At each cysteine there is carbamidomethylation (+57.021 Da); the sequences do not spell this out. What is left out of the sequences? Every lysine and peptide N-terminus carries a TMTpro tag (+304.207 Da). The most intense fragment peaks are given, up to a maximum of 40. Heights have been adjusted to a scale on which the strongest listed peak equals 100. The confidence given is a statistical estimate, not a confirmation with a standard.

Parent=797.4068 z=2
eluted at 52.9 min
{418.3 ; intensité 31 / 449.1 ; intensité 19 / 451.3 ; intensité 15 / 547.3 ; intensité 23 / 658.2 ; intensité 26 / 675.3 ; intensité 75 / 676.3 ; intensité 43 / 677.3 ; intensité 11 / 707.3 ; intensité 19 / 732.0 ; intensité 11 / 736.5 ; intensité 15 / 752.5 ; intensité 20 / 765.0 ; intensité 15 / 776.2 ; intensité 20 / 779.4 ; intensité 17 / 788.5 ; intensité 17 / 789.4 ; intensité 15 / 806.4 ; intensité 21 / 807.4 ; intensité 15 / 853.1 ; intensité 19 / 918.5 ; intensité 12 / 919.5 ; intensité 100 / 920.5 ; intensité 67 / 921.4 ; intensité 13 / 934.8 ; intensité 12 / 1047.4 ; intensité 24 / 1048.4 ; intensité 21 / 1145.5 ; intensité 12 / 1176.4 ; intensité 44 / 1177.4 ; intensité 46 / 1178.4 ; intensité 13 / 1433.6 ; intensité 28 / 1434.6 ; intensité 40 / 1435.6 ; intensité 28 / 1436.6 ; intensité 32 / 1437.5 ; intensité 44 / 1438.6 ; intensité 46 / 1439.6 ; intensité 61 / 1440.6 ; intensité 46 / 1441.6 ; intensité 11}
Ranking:
#1 IECVLPENCR (confident)
Mods: only the fixed ones | Elemental formula: C60[13C]7H113N17[15N]2O21S2 | Theoretical neutral mass: 1592.7975 Da | Cleavages seen: 6 of 9 | Source protein: Regucalcin (RGN, Q15493) | Location: 6-15 | Precursor neutral mass: 1592.799 Da
Peak assignments:
449.1  y3
675.3  y5
1047.4  y8
1176.4  y9
418.3  b1
547.3  b2
707.3  b3
806.4  b4
919.5  b5
1145.5  b7
658.2  y5-17
676.3  y5 13C
920.5  b5 13C

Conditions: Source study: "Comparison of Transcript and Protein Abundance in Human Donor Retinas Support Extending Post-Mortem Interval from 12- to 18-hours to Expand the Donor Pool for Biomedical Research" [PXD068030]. The biological material was derived from Homo sapiens. The sample: material: retina (macular punch inferior to fovea); mixed in multiplex: post-mortem interval 12 h and 18 h, 7 donors; fraction: high pH fraction 22% acetonitrile. Enzymatic digestion was performed using trypsin. Fragmentation by CID; spectra measured on Orbitrap Eclipse. Fragments were measured at unit resolution, so match them within 0.5 m/z.